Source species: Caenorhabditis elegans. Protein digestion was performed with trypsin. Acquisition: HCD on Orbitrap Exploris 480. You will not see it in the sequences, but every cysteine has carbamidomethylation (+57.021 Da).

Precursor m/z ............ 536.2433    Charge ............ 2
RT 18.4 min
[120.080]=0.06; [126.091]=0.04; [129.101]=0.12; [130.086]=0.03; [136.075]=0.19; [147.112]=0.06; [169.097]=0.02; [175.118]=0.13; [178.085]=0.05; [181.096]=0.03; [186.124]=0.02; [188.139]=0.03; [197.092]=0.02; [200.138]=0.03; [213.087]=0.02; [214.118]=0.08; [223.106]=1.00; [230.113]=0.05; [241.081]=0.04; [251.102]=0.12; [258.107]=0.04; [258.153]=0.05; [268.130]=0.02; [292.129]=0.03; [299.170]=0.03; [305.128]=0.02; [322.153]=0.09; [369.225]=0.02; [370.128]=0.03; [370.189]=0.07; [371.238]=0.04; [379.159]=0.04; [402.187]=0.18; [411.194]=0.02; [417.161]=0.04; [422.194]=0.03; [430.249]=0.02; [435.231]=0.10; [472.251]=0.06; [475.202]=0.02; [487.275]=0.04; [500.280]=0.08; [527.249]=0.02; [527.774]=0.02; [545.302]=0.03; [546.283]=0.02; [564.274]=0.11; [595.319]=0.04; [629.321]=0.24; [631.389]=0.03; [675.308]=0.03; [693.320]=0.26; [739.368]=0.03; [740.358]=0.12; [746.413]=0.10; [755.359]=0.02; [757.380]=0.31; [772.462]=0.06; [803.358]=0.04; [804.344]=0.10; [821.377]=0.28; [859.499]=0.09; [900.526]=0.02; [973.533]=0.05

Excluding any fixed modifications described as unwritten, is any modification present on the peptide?
Yes, this peptide has oxidation on M7.

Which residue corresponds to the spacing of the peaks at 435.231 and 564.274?
They sit 129.043 apart, and that matches glutamate (E) (residue mass 129.043).

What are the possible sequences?
SYQEELM(ox)R
P(correct): 0.99

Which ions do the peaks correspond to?
136.075: Y immonium, 175.118: y1, 223.106: a2, 230.113: internal-QE-CO, 251.102: b2, 258.107: internal-QE, 258.153: y2-CH4SO, 292.129: internal-YQ, 305.128: y2-NH3, 322.153: y2, 371.238: y3-CH4SO, 379.159: b3, 402.187: y6-H2O^2, 411.194: y6^2, 435.231: y3, 500.280: y4-CH4SO, 564.274: y4, 629.321: y5-CH4SO, 675.308: y5-H2O, 693.320: y5, 757.380: y6-CH4SO, 803.358: y6-H2O, 804.344: y6-NH3, 821.377: y6

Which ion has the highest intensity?
The annotation at m/z 223.106 is a2, which stands for the first 2 residues (SY), charge 1+, minus CO.

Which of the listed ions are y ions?
y1, y2, y3, y4, y5 and y6.